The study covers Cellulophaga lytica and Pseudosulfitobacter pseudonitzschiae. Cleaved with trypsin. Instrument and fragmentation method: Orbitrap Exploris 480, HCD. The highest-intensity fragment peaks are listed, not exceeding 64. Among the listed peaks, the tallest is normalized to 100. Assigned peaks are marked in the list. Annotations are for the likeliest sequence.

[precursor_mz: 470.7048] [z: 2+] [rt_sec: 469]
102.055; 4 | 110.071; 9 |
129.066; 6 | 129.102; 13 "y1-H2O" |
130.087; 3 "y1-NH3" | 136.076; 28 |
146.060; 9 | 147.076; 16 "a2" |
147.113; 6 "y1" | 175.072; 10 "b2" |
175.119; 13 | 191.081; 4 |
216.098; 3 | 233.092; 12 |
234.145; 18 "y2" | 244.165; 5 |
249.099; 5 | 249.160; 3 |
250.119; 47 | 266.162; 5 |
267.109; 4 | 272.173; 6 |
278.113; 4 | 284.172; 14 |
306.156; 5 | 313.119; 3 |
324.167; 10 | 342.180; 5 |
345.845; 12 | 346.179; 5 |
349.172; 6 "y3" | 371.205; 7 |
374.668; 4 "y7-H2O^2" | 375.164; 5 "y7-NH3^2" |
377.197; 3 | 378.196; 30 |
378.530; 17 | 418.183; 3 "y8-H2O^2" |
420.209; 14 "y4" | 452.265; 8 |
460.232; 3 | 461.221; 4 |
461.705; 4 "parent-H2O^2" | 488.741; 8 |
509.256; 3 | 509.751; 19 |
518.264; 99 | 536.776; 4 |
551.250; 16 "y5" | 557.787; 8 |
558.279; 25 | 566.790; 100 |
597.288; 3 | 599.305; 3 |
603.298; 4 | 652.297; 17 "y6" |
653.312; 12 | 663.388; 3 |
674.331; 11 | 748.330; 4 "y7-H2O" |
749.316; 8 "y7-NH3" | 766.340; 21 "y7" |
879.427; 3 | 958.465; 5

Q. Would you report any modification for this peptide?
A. No reportable modification.

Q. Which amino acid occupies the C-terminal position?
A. Lysine (K)

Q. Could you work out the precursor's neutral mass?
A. 939.395 Da [(m/z − 1.00728) × 2].

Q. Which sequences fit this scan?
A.
1) SSNTMADSK: high, 99%